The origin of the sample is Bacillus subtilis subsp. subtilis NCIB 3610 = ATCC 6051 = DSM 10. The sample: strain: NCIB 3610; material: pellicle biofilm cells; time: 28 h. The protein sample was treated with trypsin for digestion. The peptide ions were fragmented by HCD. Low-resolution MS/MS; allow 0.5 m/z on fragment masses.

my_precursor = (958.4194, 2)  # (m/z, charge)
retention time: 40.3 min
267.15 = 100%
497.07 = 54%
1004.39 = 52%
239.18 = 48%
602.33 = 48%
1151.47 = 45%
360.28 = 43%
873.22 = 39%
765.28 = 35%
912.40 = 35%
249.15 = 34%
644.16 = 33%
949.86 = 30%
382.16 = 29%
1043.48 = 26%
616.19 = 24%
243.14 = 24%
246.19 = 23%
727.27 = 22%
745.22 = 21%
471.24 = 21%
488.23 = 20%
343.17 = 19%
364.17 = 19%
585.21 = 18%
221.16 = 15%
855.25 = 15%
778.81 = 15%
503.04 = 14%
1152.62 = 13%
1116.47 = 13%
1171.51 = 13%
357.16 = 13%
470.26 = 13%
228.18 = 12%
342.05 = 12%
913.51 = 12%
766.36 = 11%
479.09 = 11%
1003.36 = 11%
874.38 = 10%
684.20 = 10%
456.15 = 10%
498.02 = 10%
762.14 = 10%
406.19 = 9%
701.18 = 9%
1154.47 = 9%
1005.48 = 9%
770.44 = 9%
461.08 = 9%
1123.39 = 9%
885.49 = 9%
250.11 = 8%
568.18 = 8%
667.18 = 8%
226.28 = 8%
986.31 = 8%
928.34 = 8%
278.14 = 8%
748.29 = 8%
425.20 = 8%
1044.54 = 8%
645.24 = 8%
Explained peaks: y2 = 246.19 | y3 = 360.28 | y4 = 488.23 | y5 = 602.33 | y6 = 765.28 | y7 = 912.40 | y8 = 1043.48 | y9 = 1171.51 | b2 = 267.15 | b3 = 382.16 | b4 = 497.07 | b5 = 644.16 | b6 = 745.22 | b7 = 873.22 | b8 = 1004.39 | b9 = 1151.47 | b14++ = 885.49 | y2-H2O = 228.18 | y3-NH3 = 343.17 | y4-H2O = 470.26 | y4-NH3 = 471.24 | y6-NH3 = 748.29 | y9-NH3 = 1154.47 | b2-H2O = 249.15 | b3-H2O = 364.17 | b4-H2O = 479.09 | b6-H2O = 727.27 | b7-H2O = 855.25 | b8-H2O = 986.31 | a2 = 239.18 | a5 = 616.19 | a9 = 1123.39 | precursor-H2O++ = 949.86 | b4 isotope = 498.02 | b5 isotope = 645.24 | y6 isotope = 766.36 | b7 isotope = 874.38 | y7 isotope = 913.51 | b8 isotope = 1005.48 | y8 isotope = 1044.54 | b9 isotope = 1152.62
Top candidate: HEDDFTQMFYNQNVK (99%)
Modifications: none | Formula: C84H118N22O28S | Intensity explained: 80% | Bonds covered: 13 of 14 | Observed mass: 1914.824 Da